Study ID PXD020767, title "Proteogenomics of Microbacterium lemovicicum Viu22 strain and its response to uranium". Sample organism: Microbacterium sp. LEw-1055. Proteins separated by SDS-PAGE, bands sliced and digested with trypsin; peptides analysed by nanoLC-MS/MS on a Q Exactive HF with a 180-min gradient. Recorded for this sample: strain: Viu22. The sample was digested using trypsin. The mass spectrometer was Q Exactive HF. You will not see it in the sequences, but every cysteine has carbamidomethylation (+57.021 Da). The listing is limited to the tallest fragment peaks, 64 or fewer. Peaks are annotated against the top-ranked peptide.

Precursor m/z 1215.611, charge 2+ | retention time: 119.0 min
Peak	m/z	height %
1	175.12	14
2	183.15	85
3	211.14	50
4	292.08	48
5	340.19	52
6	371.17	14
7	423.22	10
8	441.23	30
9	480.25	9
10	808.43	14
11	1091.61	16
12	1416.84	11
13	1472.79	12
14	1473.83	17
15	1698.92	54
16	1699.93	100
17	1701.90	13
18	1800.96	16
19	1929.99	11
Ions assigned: 175.12 y1 | 480.25 y4 | 808.43 y8 | 1091.61 y11 | 1472.79 y15 | 1698.92 y17 | 292.08 b2 | 340.19 internal-PIE | 371.17 internal-CPI | 441.23 internal-PIET | 1699.93 y17 13C
Likeliest peptide: MCPIETPEGPNIGLIGSLASFAR, 90%
Theoretical neutral mass: 2429.2083 Da
Intensity explained: 63%
Bond coverage: 7 of 22
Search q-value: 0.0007